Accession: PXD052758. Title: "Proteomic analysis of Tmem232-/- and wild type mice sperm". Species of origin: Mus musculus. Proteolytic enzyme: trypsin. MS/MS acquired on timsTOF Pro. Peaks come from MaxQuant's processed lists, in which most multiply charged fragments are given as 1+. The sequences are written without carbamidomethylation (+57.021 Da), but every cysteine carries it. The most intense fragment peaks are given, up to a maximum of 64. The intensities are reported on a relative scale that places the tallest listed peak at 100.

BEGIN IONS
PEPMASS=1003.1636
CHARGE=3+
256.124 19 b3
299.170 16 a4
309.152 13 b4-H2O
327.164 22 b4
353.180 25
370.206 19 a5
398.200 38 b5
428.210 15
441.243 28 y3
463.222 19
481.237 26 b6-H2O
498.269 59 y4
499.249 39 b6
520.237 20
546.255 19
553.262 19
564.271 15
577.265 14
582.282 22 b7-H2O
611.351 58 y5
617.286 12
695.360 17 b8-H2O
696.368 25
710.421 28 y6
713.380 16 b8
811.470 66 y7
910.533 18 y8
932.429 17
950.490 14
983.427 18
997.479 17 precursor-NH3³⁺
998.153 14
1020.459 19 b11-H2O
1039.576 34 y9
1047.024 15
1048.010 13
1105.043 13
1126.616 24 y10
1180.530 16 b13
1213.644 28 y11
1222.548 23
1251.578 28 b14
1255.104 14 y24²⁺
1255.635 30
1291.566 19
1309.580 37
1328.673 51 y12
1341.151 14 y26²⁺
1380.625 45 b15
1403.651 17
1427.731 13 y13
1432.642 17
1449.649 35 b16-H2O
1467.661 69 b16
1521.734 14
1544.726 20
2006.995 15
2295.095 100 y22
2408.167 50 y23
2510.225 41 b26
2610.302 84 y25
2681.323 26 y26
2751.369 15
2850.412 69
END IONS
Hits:
#1 TGPAATTLSDTAAAESLVDSSEVTVIGFFK with a sodium ion in place of a proton (+21.982 Da); the site is not settled (confidence 90%)
Species: Mus musculus